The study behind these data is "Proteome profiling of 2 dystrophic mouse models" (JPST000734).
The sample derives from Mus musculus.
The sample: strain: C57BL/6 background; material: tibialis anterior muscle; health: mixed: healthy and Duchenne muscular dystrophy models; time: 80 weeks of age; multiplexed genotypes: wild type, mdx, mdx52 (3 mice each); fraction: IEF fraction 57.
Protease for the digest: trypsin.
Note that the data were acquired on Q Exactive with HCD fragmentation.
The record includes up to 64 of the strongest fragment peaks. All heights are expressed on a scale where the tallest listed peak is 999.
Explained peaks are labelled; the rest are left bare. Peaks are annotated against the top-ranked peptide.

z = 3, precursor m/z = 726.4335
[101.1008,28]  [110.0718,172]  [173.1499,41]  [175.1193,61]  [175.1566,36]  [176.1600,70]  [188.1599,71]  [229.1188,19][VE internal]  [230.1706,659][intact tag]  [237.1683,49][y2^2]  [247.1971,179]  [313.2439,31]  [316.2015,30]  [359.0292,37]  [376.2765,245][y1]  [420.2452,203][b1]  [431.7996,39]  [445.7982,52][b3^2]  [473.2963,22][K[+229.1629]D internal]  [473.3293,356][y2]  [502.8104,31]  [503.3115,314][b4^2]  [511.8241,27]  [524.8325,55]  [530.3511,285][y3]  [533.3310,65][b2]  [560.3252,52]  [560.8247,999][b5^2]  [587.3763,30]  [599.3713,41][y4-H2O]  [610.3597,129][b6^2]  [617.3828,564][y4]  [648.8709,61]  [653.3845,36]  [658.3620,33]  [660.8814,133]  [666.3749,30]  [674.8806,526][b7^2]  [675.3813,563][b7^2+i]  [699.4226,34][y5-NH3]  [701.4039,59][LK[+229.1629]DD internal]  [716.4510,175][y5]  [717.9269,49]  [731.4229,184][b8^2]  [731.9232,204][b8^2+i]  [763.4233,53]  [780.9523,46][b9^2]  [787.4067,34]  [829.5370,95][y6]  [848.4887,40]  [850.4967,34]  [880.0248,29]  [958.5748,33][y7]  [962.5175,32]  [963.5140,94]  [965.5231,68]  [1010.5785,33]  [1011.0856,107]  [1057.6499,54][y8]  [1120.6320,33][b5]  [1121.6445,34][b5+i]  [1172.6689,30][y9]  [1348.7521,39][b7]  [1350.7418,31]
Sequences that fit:
1. [+229.1629]-W[+3.9949]LK[+229.1629]DDVELVSGPK[+229.1629] (fairly high, 90%)
Modifications: a TMT 6/10/11-plex tag on the N-terminus, oxidation to kynurenine on W1, a TMT 6/10/11-plex tag on K3 and a TMT 6/10/11-plex tag on K13; Chemical formula: C91[13C]12H168N19[15N]3O28; Theoretical neutral mass: 2176.2712 Da; Intensity explained: 76%; Bond coverage: 12 of 12; Observed mass: 2176.279 Da; Residues whose order the peaks leave open: none